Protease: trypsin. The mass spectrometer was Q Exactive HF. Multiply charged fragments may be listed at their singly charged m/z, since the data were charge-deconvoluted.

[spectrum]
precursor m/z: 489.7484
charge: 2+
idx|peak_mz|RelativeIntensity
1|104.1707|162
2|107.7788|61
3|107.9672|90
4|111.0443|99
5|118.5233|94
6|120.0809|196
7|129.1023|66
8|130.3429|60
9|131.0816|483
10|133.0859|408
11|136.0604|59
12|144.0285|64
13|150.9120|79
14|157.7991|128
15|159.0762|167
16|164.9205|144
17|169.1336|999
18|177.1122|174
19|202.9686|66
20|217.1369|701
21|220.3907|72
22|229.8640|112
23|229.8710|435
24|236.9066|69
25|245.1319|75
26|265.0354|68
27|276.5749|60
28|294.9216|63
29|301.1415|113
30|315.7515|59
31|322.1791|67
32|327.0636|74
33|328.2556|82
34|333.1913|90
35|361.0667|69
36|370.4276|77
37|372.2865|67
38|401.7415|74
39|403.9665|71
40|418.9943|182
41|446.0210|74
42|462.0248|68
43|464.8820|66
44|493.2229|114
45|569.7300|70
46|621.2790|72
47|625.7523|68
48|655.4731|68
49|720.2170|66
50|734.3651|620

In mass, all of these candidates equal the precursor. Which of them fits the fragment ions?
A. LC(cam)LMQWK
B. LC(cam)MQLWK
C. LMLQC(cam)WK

Result: C, LMLQC(cam)WK. Matched b and y ions by option: 1 for A, 1 for B and 5 for C.

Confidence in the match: high, 90%
Explained peaks:
129.1023 → y1-H2O+
217.1369 → a2+
245.1319 → b2+
333.1913 → y2+
493.2229 → y3+
621.2790 → y4+
734.3651 → y5+